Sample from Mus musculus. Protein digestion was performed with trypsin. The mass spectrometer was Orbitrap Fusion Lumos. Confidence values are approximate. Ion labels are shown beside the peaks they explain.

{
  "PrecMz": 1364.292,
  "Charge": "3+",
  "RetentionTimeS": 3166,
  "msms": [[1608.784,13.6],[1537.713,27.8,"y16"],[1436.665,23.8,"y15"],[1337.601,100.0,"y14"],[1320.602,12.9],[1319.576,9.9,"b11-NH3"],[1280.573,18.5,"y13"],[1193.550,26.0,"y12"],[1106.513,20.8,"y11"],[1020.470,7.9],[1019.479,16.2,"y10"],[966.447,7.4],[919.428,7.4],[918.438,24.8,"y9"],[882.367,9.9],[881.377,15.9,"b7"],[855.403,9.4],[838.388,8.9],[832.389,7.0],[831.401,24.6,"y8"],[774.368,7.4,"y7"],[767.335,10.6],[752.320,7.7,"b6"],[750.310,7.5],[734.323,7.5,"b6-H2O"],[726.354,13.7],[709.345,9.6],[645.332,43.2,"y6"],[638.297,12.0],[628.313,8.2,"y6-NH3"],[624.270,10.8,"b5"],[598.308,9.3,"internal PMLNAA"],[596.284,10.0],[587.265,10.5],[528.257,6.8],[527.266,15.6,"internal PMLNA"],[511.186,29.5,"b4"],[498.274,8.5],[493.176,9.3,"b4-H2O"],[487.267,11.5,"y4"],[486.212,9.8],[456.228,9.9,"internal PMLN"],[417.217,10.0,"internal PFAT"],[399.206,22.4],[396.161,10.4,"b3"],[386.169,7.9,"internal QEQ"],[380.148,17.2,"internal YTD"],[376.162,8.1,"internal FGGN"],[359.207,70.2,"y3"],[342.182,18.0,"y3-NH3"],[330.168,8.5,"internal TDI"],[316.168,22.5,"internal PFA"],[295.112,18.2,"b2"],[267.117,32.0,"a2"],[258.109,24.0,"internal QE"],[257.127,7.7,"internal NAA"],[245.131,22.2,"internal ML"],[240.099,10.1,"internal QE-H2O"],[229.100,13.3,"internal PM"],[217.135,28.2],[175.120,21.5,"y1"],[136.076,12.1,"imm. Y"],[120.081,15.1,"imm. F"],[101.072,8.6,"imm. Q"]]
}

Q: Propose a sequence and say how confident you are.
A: MYTDIQEPMLNAAQEQFGGNPFATVGSSSTSGEGTQPSR
P(correct): 0.99
Next best: none found

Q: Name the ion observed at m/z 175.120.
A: m/z: 175.120 | Ion: y1 | Description: the last residue (R), charge 1+

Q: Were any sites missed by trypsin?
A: Count: 0.

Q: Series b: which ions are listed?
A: b2, b3, b4, b5, b6 and b7.